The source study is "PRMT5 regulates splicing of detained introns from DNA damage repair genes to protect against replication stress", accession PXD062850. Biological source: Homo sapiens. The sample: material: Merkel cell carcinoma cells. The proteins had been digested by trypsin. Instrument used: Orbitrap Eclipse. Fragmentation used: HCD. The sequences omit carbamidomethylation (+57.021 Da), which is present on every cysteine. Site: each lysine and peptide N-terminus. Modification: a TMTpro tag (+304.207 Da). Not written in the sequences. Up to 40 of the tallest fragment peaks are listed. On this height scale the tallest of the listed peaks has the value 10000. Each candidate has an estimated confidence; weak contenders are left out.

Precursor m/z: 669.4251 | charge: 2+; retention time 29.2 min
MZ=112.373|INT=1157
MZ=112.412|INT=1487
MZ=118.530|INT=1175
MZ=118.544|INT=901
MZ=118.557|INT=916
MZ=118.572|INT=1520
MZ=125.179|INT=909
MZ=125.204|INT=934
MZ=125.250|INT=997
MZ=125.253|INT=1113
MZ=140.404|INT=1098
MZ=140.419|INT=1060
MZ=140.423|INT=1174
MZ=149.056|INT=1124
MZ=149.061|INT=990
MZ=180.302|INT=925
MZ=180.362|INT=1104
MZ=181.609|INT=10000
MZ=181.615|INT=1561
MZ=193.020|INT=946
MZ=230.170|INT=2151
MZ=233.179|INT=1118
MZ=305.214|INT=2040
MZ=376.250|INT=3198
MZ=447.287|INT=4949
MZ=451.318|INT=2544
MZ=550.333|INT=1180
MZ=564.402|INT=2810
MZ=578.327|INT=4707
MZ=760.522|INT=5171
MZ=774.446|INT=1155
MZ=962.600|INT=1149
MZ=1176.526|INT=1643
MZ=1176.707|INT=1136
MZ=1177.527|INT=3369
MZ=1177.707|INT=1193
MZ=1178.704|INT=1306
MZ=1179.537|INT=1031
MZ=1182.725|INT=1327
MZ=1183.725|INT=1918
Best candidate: AAMPVLK
Confidence: highly likely
Modified residues: only the fixed ones
Chemical formula: C49[13C]14H110N10[15N]4O14S
Monoisotopic mass: 1336.8398 Da
Precursor error: -3.1 ppm
Explained intensity: 38%
Bonds covered: 5 of 6
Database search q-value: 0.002
Source protein: SWI/SNF-related matrix-associated actin-dependent regulator of chromatin subfamily A-like protein 1 (SMARCAL1, Q9NZC9)
Observed mass: 1336.836 Da
Explained peaks: 305.214 is intact tag | 376.250 is b1 | 447.287 is b2 | 451.318 is y1 | 550.333 is a3 | 564.402 is y2 | 578.327 is b3 | 760.522 is y4 | 774.446 is b5 | 962.600 is y6